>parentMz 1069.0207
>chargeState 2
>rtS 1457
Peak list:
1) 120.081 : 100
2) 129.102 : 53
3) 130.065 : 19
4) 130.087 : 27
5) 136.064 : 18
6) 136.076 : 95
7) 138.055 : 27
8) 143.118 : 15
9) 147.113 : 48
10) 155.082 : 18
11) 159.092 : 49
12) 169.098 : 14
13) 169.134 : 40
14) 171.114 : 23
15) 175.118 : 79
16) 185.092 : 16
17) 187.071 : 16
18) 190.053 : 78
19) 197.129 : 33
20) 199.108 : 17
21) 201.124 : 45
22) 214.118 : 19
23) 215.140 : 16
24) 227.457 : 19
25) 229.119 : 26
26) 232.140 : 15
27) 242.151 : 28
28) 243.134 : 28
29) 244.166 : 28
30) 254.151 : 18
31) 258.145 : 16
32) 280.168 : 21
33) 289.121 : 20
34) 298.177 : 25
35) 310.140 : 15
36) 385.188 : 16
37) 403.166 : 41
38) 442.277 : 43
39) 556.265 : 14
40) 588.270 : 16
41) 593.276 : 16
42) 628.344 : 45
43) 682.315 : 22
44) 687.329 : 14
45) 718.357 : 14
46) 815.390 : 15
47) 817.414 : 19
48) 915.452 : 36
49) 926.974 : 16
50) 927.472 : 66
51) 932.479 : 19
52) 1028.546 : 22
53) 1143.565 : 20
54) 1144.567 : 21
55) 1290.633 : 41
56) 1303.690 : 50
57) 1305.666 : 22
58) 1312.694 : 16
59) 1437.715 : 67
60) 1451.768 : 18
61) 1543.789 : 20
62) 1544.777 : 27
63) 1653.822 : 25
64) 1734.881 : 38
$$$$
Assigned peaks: 120.081 [imm F] | 175.118 [y1+] | 190.053 [b1+] | 232.140 [y2+] | 280.168 [int PTV-H2O] | 289.121 [b2+] | 298.177 [int PTV] | 403.166 [b3+] | 442.277 [y4+] | 628.344 [y6+] | 682.315 [b6-H2O+] | 915.452 [y9+] | 1028.546 [y10+] | 1143.565 [y11+] | 1144.567 [y11+ iso1] | 1290.633 [y12+] | 1437.715 [y13+] | 1734.881 [y16+]
Hits:
  (ac)-M(ox)VNPTVFFDITADGEPLGR | confident, 99%
Calculated monoisotopic mass: 2136.0198 Da
Precursor mass error: +3.3 ppm
Intensity explained: 38%
Backbone bonds with an ion: 12 of 18
Observed mass: 2136.027 Da

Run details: Digested with trypsin. The peptide ions were fragmented by HCD.